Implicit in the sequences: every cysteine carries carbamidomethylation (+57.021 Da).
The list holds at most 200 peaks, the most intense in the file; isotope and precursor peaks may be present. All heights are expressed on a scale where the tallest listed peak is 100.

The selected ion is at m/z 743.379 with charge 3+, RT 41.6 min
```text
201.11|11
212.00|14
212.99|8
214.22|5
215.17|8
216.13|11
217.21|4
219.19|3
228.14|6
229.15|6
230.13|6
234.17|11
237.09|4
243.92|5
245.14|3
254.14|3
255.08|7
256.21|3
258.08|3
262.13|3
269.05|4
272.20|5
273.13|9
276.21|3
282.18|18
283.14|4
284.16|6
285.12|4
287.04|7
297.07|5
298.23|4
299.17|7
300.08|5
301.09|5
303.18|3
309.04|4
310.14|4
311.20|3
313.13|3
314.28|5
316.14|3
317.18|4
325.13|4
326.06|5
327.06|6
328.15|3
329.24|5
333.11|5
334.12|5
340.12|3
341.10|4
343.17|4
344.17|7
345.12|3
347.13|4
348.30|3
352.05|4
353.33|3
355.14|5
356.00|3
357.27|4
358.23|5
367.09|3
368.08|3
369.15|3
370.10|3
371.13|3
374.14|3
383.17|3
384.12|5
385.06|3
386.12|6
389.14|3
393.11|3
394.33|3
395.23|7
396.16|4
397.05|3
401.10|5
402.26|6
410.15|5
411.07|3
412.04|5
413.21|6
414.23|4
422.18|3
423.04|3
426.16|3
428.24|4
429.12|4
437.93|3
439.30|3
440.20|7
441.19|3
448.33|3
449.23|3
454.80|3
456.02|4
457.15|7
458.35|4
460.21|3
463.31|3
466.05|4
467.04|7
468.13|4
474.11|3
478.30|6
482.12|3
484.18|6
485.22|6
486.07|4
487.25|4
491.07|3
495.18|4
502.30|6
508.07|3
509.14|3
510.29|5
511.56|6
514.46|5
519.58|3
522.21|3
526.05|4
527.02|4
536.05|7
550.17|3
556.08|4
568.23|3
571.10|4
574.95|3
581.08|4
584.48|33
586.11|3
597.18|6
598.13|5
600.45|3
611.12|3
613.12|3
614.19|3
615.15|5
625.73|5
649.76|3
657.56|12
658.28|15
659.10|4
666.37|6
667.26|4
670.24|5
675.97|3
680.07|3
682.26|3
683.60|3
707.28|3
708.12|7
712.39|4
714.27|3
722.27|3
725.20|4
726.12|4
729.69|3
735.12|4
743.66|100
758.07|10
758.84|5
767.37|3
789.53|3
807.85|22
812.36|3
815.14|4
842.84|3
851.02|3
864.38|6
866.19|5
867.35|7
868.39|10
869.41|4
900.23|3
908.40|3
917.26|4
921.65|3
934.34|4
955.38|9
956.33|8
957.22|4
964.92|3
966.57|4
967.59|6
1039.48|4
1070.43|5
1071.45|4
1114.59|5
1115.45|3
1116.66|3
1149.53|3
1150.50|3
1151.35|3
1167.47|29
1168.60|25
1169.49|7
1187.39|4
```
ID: ASAGTNIVTVFPDSSDRYISK
Match confidence: 99%
Backbone bonds with an ion: 13 of 20; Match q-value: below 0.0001; Species: Bacillus subtilis; Measured neutral mass: 2227.115 Da; Order not fixed by the main ion series: A1-A3, T5-I7, T9-V10, S15-D16, S20-K21
Marked peaks: 234.17 -> y2; 347.13 -> y3; 510.29 -> y4; 666.37 -> y5; 868.39 -> y7; 955.38 -> y8; 1070.43 -> y9; 1167.47 -> y10; 584.48 -> y10(2+); 658.28 -> y11(2+); 758.07 -> y13(2+); 807.85 -> y14(2+); 230.13 -> b3; 287.04 -> b4; 615.15 -> b7; 714.27 -> b8; 212.00 -> b3-H2O; 869.41 -> y7 iso1; 1071.45 -> y9 iso1; 1168.60 -> y10 iso1

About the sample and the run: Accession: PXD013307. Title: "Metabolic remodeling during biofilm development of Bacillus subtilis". Taxon: Bacillus subtilis subsp. subtilis NCIB 3610 = ATCC 6051 = DSM 10. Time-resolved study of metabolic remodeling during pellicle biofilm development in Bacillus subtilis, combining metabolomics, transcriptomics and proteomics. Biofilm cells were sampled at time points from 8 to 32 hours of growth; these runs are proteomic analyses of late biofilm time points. Sample details: strain: NCIB 3610; material: pellicle biofilm cells; time: 32 h. The digest was prepared with trypsin. Fragmentation used: HCD. MS2 resolution: low (0.5 m/z tolerance).